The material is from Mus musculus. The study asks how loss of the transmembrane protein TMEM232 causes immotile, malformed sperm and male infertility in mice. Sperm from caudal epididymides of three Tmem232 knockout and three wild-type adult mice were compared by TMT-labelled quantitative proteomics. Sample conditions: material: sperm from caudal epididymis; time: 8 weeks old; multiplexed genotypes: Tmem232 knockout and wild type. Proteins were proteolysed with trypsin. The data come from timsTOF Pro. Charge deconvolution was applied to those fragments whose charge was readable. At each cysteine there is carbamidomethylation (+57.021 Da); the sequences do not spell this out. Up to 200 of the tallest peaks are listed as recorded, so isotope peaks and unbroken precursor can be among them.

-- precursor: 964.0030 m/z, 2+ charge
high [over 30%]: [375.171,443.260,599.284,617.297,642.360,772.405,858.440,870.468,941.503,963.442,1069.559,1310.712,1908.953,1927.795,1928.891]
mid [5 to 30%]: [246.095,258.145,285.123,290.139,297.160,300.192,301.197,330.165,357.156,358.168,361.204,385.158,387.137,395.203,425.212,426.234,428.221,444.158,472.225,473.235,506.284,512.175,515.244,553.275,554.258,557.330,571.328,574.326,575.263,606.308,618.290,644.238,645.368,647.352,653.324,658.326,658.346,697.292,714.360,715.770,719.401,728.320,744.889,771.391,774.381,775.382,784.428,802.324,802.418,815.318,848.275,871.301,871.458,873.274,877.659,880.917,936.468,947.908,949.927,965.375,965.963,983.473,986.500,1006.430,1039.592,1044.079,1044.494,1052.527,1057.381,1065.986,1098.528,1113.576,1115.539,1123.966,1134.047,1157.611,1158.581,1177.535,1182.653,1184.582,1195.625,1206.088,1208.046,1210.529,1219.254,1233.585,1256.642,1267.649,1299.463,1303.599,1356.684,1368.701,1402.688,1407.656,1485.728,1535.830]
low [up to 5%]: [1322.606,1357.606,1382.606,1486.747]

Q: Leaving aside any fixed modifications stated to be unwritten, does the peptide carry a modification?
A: Nope.

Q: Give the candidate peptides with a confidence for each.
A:
#1 CLTLEQLQAVEAGAPQAK: 99%

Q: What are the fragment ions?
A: 357.156 (b_3-H2O) | 375.171 (b_3) | 426.234 (y_4-NH3) | 443.260 (y_4) | 571.328 (y_6) | 599.284 (b_5-H2O) | 617.297 (b_5) | 642.360 (y_7) | 647.352 (y_13-NH3^2+) | 728.320 (b_6-NH3) | 771.391 (y_8) | 858.440 (b_7) | 870.468 (y_9) | 941.503 (y_10) | 986.500 (b_8) | 1052.527 (y_11-NH3) | 1069.559 (y_11) | 1182.653 (y_12) | 1267.649 (b_11-H2O) | 1310.712 (y_13) | 1356.684 (b_12) | 1535.830 (y_15-NH3)

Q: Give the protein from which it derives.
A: U8 snoRNA-decapping enzyme (Nudt16l2, E9Q9G1), residues 115 to 132.

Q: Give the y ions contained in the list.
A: y4, y6, y7, y8, y9, y10, y11, y12 and y13.

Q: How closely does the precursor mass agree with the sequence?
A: Theoretical m/z = 964.0013, thus error = +1.8 ppm.

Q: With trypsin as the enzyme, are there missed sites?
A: It has none.